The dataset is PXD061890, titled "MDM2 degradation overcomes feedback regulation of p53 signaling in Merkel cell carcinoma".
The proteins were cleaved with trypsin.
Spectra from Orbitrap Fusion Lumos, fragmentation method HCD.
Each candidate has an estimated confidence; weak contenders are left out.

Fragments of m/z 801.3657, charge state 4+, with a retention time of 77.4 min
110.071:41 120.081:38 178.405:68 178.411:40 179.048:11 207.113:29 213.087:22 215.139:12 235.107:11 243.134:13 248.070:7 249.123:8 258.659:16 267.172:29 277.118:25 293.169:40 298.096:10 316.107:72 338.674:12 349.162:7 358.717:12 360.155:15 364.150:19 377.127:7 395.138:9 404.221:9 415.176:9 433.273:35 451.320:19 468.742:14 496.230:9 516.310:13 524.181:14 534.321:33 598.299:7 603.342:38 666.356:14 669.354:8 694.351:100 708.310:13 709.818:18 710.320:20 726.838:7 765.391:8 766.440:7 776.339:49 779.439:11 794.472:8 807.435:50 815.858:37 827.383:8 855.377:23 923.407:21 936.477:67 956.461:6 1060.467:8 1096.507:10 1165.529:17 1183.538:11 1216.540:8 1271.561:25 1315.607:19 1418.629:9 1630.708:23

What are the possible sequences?
[TMTpro]-QTC[Carbamidomethyl]LEC[Carbamidomethyl]SFEIPDFPNHFPTYVHC[Carbamidomethyl] (99%)

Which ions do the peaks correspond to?
| m/z | ion |
|---|---|
| 179.048 | y(1) |
| 316.107 | y(2) |
| 415.176 | y(3) |
| 776.339 | y(6) |
| 923.407 | y(7) |
| 1060.467 | y(8) |
| 1271.561 | y(10) |
| 1418.629 | y(11) |
| 709.818 | y(11) 2+ |
| 1630.708 | y(13) |
| 815.858 | y(13) 2+ |
| 433.273 | b(1) |
| 534.321 | b(2) |
| 694.351 | b(3) |
| 807.435 | b(4) |
| 936.477 | b(5) |
| 1096.507 | b(6) |
| 1183.538 | b(7) |
| 298.096 | y(2)-H2O |
| 516.310 | b(2)-H2O |
| 1165.529 | b(7)-H2O |
| 666.356 | a(3) |
| 779.439 | a(4) |
| 207.113 | int. SF-CO |
| 213.087 | int. PD |
| 215.139 | int. LE-CO |
| 235.107 | int. SF |
| 243.134 | int. LE |
| 248.070 | int. C[Carbamidomethyl]S |
| 249.123 | int. FE-CO |
| 277.118 | int. FE |
| 349.162 | int. PNH |
| 360.155 | int. PDF |
| 364.150 | int. SFE |
| 377.127 | int. C[Carbamidomethyl]SF-H2O |
| 395.138 | int. C[Carbamidomethyl]SF |
| 496.230 | int. FPNH |
| 524.181 | int. EC[Carbamidomethyl]SF |
| 598.299 | int. PTYVH |
| 708.310 | int. PDFPNH |
| 110.071 | imm(H) |
| 120.081 | imm(F) |
| 710.320 | y(11) 2+ iso1 |

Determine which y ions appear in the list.
y1, y2, y3, y6, y7, y8, y10, y11 and y13.

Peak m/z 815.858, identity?
At m/z 815.858: y(13) 2+, corresponding to the last 13 residues (PDFPNHFPTYVHC), charge 2+.

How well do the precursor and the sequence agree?
Calculated m/z 801.3653 implies an error of +0.6 ppm.